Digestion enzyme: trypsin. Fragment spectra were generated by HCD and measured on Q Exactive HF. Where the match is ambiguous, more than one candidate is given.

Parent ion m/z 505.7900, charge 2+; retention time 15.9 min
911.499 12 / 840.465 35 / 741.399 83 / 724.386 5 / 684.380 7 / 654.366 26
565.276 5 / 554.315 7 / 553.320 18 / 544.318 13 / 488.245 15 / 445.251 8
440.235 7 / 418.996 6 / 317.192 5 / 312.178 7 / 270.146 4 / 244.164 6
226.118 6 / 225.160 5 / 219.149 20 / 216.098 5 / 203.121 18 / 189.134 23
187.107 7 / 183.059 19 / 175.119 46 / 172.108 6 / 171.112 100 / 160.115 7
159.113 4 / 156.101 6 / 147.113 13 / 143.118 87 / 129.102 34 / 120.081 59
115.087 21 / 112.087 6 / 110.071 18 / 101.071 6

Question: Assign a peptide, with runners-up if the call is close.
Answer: VAVSTLQHR
Est. probability: 99%

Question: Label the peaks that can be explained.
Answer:
175.119	y(1)
312.178	y(2)
440.235	y(3)
553.320	y(4)
654.366	y(5)
741.399	y(6)
840.465	y(7)
911.499	y(8)
171.112	b(2)
143.118	a(2)
159.113	internal VS-CO
187.107	internal VS
101.071	immonium Q
110.071	immonium H
112.087	immonium R-NH3

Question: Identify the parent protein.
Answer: magnesium chelatase (PCOR1329_LOCUS71058, A0ABN9WVW0, Prorocentrum cordatum), residues 232 to 240.